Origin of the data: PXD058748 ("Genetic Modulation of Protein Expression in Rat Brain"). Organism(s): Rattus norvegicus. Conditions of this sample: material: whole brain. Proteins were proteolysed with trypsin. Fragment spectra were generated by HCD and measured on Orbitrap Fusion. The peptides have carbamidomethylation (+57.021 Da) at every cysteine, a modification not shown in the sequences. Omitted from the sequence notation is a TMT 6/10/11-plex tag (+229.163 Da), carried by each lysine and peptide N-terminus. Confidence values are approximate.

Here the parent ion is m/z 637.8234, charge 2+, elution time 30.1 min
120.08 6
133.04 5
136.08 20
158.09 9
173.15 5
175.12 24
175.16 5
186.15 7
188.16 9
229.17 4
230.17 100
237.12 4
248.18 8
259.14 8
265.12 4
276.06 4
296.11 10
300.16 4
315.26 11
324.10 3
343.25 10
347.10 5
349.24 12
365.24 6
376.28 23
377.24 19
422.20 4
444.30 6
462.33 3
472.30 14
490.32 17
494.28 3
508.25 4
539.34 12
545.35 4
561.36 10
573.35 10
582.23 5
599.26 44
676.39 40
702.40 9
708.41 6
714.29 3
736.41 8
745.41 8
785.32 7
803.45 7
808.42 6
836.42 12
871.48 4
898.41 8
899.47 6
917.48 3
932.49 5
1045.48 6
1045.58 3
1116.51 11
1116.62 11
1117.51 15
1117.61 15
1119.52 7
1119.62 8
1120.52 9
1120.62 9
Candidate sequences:
* FIADCYTR (very strong)
PTMs: only the fixed ones | Formula: C54[13C]4H88N13[15N]O16S | Calculated mass: 1273.6328 Da | Precursor mass error: -0.4 ppm | Matched intensity: 54% | Bonds covered: 6 of 7 | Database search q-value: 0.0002 | Order not shown by the fragments: Y6-T7
Marked peaks: y1 at 175.12, y4 at 599.26, y5 at 714.29, y6 at 785.32, y7 at 898.41, b1 at 377.24, b2 at 490.32, b3 at 561.36, b4 at 676.39, b5 at 836.42, y1-NH3 at 158.09, y2-NH3 at 259.14, y3-NH3 at 422.20, y4-NH3 at 582.23, a1 at 349.24, a2 at 462.33, a5 at 808.42, int IAD at 300.16, int ADC at 347.10, immonium F at 120.08, immonium C(cam) at 133.04, immonium Y at 136.08, whole tag at 230.17